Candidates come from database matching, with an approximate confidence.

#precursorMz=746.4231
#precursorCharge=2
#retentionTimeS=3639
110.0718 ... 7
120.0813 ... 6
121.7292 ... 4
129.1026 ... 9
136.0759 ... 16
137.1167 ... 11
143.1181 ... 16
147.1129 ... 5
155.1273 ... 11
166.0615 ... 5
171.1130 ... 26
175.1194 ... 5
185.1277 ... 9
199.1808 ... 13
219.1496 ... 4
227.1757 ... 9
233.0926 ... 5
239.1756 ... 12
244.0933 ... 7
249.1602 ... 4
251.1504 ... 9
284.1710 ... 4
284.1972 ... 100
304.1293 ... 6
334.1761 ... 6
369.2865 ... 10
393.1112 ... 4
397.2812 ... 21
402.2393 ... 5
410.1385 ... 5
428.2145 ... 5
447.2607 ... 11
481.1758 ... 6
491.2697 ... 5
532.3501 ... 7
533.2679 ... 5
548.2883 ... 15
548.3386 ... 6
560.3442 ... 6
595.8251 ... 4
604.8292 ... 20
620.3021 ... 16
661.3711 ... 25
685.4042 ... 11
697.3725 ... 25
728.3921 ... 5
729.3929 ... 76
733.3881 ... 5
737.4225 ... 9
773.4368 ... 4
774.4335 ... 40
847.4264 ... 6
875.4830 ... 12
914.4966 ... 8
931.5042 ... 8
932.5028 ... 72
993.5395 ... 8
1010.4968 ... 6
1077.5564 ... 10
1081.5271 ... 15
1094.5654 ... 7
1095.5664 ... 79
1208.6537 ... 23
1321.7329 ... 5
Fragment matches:
155.1273 y1 +K[+8.0142]
284.1710 y2 +E
548.3386 y4 +QK[+8.0142]
774.4335 y6 +PE
875.4830 y7 +T
932.5028 y8 +G
1095.5664 y9 +Y
548.2883 y9²⁺
604.8292 y10²⁺ +L
1321.7329 y11 +L
661.3711 y11²⁺
171.1130 b2 +GI
284.1972 b3 +L
397.2812 b4 +L
560.3442 b5 +Y
137.1167 y1-H2O
914.4966 y8-H2O
1077.5564 y9-H2O
143.1181 a2
369.2865 a4
532.3501 a5
737.4225 parent-H2O²⁺
199.1808 IL-CO internal
227.1757 IL internal
334.1761 LYG internal
447.2607 LLYG internal
491.2697 PEQK[+8.0142] internal
136.0759 Imm-Y
Top candidate: GILLYGTPEQK[+8.0142]EK[+8.0142]
Estimated probability: 0.99
Chemical formula: C55[13C]12H110N12[15N]4O21; Calculated monoisotopic mass: 1490.8315 Da; Bonds covered: 9 of 12; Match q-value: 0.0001; Measured neutral mass: 1490.832 Da; Residues the ladder does not order: G1-I2, P8-E9, Q10-K11

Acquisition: Biological source: Drosophila melanogaster. Sample details: strain: S2R+; material: cells; silac mix: Hakai knockdown (heavy) vs lacZ control knockdown (light), forward. The digest was prepared with trypsin. Note that the data were acquired on Q Exactive Plus with HCD fragmentation.